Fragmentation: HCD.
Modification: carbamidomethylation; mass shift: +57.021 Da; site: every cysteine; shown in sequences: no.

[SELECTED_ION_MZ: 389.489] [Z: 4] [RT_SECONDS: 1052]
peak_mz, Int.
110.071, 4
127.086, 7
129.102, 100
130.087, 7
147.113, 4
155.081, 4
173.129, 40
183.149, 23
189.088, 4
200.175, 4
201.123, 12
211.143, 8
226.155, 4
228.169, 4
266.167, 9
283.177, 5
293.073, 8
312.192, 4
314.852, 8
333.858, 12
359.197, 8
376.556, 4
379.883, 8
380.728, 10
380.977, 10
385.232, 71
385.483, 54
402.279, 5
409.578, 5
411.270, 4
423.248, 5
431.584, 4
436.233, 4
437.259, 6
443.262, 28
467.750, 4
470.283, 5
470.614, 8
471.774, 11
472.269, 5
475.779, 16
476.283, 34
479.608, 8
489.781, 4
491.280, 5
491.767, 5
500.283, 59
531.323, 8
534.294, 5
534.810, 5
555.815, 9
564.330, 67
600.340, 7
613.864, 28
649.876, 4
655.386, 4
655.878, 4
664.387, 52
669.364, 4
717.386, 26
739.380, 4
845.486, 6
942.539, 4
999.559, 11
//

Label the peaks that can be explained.
147.113 is y1 | 402.279 is y3 | 531.323 is y4 | 266.167 is y4^2+ | 717.386 is y6 | 359.197 is y6^2+ | 845.486 is y7 | 423.248 is y7^2+ | 942.539 is y8 | 471.774 is y8^2+ | 314.852 is y8^3+ | 999.559 is y9 | 500.283 is y9^2+ | 333.858 is y9^3+ | 564.330 is y10^2+ | 376.556 is y10^3+ | 613.864 is y11^2+ | 409.578 is y11^3+ | 664.387 is y12^2+ | 443.262 is y12^3+ | 476.283 is y13^3+ | 228.169 is b2 | 655.386 is b12^2+ | 437.259 is b12^3+ | 470.283 is b13^3+ | 129.102 is y1-H2O | 130.087 is y1-NH3 | 491.280 is y9-H2O^2+ | 491.767 is y9-NH3^2+ | 555.815 is y10-NH3^2+ | 655.878 is y12-NH3^2+ | 211.143 is b2-NH3 | 312.192 is b3-NH3 | 411.270 is b8-NH3^2+ | 200.175 is a2 | 385.232 is prec-NH3^4+ | 127.086 is GP-CO internal | 155.081 is GP internal | 173.129 is VT-CO internal | 201.123 is VT internal | 226.155 is PK internal | 283.177 is KGP internal | 385.483 is prec-NH3^4+ isotope | 470.614 is b13^3+ isotope

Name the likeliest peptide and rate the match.
KVTVKGPKGEERVK
Posterior probability: 99%

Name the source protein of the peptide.
Filamin-A (FLNA, P21333), residues 516 to 529.